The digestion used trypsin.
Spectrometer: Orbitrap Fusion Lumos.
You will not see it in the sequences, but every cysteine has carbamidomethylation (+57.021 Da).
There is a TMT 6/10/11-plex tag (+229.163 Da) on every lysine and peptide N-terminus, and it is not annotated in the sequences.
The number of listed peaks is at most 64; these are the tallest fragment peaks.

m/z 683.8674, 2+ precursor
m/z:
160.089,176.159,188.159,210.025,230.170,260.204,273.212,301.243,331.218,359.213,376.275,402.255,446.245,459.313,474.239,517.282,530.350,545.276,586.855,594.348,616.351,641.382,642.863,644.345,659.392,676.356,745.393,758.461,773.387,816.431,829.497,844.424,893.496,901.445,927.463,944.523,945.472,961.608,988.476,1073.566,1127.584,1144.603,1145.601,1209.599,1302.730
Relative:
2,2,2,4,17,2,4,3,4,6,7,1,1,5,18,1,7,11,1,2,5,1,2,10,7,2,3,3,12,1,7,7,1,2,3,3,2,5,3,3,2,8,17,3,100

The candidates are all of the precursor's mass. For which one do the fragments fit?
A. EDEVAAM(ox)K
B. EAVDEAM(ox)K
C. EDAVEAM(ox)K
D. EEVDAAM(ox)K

C fits best. Matches among the b and y ions: 7 for A, 6 for B, 9 for C and 5 for D.

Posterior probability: 99%
Fragment assignments:
| m/z | ion |
|---|---|
| 376.275 | y1 |
| 594.348 | y3 |
| 893.496 | y6 |
| 359.213 | b1 |
| 474.239 | b2 |
| 545.276 | b3 |
| 644.345 | b4 |
| 773.387 | b5 |
| 844.424 | b6 |
| 459.313 | y2-CH4SO |
| 530.350 | y3-CH4SO |
| 659.392 | y4-CH4SO |
| 758.461 | y5-CH4SO |
| 829.497 | y6-CH4SO |
| 944.523 | y7-CH4SO |
| 927.463 | b7-CH4SO |
| 331.218 | a1 |
| 446.245 | a2 |
| 517.282 | a3 |
| 616.351 | a4 |
| 745.393 | a5 |
| 816.431 | a6 |
| 230.170 | cleaved tag |